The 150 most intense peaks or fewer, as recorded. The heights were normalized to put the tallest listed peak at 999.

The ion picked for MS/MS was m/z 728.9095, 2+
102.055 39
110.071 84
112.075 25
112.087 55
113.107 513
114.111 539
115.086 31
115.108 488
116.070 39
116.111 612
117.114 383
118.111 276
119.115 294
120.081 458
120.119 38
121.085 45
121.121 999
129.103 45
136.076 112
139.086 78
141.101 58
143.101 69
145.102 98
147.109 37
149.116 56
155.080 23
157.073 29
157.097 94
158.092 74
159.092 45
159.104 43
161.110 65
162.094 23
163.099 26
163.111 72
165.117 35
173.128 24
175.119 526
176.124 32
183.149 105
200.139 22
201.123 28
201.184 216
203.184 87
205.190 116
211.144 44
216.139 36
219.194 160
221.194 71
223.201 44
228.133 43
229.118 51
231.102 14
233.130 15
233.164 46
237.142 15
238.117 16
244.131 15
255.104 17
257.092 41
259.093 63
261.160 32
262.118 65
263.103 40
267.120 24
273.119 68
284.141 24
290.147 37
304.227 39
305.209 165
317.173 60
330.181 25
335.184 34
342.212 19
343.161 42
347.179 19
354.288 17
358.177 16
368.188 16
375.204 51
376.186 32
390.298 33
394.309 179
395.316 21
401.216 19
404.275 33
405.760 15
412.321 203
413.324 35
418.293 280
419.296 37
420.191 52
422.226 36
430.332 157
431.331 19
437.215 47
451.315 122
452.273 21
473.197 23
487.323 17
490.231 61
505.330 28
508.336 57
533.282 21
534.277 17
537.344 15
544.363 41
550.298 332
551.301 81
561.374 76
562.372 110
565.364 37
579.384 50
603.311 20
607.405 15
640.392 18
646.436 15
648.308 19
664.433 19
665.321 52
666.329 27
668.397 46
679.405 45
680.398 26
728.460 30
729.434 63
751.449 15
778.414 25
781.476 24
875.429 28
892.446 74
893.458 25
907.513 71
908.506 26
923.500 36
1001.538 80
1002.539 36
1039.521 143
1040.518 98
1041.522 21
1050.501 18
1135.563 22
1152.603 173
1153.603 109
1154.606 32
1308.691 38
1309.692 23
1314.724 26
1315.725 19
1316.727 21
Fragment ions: y1 at 175.12, y2 at 290.15, y3 at 437.22, y4 at 550.30, y5 at 665.32, y6 at 778.41, y7 at 892.45, y8 at 1039.52, b1 at 418.29, b2 at 565.36, b3 at 679.41, b5 at 907.51, y1-NH3 at 158.09, y2-NH3 at 273.12, y3-NH3 at 420.19, y4-NH3 at 533.28, y5-NH3 at 648.31, y7-NH3 at 875.43, a1 at 390.30, NLD internal at 343.16, FNL internal at 375.20, DLF internal at 376.19, FNLD internal at 490.23, imm(R-NH3) at 112.09, tag reporter at 113.11, tag reporter at 114.11, tag reporter at 115.11, tag reporter at 116.11, tag reporter at 117.11, tag reporter at 118.11, tag reporter at 119.12, tag reporter at 120.12, tag reporter at 121.12, y1+i at 176.12, b1+i at 419.30, y4+i at 551.30, y5+i at 666.33, y8+i at 1040.52, y8+2i at 1041.52
Best hit: (itraq8)-IFNLDLFDR
Match confidence: 99%
PTMs: an iTRAQ 8-plex tag on the N-terminus; Monoisotopic mass: 1455.8029 Da; Intensity explained: 53%; Backbone bonds with an ion: 8 of 8; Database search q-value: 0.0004; Species: Phaeodactylum tricornutum; Observed mass: 1455.804 Da; Order taken from the database: none

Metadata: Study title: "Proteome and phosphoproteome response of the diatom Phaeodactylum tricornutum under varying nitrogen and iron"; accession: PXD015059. Organism(s): Phaeodactylum tricornutum. Sample conditions: material: cells. The protease here was trypsin. Source instrument: LTQ Orbitrap Velos.